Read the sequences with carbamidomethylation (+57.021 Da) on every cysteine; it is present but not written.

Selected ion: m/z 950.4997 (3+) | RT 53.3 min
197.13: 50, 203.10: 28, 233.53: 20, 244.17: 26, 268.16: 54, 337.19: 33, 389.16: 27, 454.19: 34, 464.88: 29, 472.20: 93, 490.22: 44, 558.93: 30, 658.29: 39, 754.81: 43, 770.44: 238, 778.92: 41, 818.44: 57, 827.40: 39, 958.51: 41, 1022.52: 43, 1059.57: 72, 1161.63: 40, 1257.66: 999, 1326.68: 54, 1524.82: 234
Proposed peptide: TTDATPAPAPVTTTPVAPTTSTPVAASTPK (confidence 90%)
Calculated mass: 2848.4706 Da; Precursor mass error: +2.3 ppm; Bond coverage: 11 of 29; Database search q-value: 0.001; Protein match: H15 domain-containing protein (GSPATT00035813001, A0C7B6); Protein positions: 31-60; Neutral mass: 2848.477 Da
Peak identities: {"197.13": "PV internal", "203.10": "b2", "244.17": "y2", "268.16": "APV internal", "337.19": "PAPA internal", "389.16": "b4", "472.20": "b5-H2O", "490.22": "b5", "658.29": "b7", "770.44": "y8", "958.51": "y10", "1022.52": "b11", "1059.57": "y11", "1257.66": "y13", "1524.82": "y16"}

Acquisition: The biological material was derived from Paramecium tetraurelia. Digestion: trypsin. Source instrument: timsTOF Pro 2.